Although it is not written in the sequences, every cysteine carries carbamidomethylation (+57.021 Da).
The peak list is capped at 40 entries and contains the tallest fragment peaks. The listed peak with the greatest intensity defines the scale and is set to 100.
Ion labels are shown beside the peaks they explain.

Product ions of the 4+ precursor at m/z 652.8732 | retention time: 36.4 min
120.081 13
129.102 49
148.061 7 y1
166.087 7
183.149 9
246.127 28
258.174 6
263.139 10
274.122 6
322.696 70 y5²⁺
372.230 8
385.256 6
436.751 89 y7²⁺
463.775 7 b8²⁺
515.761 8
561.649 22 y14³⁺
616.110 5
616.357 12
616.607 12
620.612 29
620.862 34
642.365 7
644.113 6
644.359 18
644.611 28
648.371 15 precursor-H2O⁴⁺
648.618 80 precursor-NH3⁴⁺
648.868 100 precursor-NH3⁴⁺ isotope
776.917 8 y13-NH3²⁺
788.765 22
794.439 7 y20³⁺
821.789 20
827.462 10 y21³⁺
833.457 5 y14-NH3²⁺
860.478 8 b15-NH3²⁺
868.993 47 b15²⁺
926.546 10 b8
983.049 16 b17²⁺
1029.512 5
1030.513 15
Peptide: KVARTQLELAQVRQDIDRRIAE (confidence 90%)
Share of listed intensity explained: 58%
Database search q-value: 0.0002

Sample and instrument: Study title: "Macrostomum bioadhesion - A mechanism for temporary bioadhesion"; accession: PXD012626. Organism of origin: Macrostomum lignano. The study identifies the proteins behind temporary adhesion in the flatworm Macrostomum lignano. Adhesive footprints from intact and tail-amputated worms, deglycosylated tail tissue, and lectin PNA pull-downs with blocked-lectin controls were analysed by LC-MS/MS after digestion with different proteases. Sample details: strain: DV1; material: tail tissue; extract: deglycosylated. Protease: Lys-N. Acquired on Q Exactive with HCD.